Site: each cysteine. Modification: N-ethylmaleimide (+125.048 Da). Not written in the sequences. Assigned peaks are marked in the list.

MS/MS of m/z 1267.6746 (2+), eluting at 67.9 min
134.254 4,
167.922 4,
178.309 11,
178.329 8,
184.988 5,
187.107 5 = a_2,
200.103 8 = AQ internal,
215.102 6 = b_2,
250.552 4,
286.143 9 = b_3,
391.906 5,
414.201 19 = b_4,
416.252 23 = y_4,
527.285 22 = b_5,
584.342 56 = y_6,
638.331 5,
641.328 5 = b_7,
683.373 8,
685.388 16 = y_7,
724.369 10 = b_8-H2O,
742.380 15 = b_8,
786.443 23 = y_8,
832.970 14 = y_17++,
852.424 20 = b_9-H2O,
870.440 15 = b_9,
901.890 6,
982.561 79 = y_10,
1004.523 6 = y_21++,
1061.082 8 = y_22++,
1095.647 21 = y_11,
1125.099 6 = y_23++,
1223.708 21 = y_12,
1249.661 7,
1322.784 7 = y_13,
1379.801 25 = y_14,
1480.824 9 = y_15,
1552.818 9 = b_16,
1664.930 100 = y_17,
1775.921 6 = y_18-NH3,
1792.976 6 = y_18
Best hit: DVAQLGGTQPSTGVQLPVTTPAPTAK
Estimated confidence: high, 99%
Other contenders: none
Modifications: none | Formula: C110H184N30O38 | Error: -1.6 ppm | Cleavages seen: 17 of 25

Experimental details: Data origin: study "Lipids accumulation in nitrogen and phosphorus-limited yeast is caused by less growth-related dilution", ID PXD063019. The study covers Yarrowia lipolytica and Rhodotorula toruloides. Sample details: strain: IFO0880; material: cells; method: label-free data-dependent acquisition, Orbitrap Fusion Lumos. Protease: trypsin. For these spectra the fragmentation method was HCD.